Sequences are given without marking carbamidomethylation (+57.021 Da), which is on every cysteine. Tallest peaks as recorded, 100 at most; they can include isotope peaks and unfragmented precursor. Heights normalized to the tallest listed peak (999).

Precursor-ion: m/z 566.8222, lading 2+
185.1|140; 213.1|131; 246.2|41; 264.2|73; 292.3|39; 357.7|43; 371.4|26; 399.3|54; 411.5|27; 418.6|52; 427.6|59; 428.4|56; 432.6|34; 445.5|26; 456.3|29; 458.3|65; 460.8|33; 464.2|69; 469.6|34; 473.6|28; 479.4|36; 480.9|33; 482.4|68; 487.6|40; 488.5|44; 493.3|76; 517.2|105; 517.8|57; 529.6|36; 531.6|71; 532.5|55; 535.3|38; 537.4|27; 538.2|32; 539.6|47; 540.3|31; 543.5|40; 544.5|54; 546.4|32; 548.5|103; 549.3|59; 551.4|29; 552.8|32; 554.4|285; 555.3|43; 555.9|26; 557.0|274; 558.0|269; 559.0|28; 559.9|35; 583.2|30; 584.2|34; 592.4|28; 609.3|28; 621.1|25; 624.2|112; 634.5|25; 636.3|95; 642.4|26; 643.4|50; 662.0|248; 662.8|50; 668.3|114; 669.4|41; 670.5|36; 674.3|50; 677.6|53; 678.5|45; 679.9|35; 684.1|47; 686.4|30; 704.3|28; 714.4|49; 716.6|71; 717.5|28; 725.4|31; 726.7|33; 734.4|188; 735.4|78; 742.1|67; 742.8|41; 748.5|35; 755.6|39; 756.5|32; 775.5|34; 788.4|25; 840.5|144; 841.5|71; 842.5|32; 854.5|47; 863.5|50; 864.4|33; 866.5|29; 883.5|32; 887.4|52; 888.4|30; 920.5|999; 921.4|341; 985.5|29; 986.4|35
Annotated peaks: 185.1: a2 | 213.1: b2 | 246.2: y2 | 456.3: b5 | 517.2: y10(2+) | 734.4: y7 | 735.4: y7+i | 788.4: b8 | 863.5: y8 | 864.4: y8+i | 887.4: b9 | 888.4: b9+i | 920.5: y9 | 921.4: y9+i
Sequence: VIGEGNFAVVK, confident
Molecular formula: C52H85N13O15
Calculated mass: 1131.6288 Da
Mass error: +0.9 ppm
Explained intensity: 32%
Bond coverage: 7 of 10
Precursor neutral mass: 1131.630 Da
Stretches of unproven order: N6-A8, V10-K11

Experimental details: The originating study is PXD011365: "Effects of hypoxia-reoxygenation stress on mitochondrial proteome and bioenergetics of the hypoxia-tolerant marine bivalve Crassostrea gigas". Sample from Magallana gigas. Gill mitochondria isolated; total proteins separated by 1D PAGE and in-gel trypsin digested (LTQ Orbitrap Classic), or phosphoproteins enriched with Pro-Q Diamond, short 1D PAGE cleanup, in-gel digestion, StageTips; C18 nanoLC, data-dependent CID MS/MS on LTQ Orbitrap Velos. Recorded for this sample: material: gill mitochondria; extract: phosphoprotein-enriched mitochondrial proteins. The proteins had been digested by trypsin. MS2 resolution: low (0.5 m/z tolerance).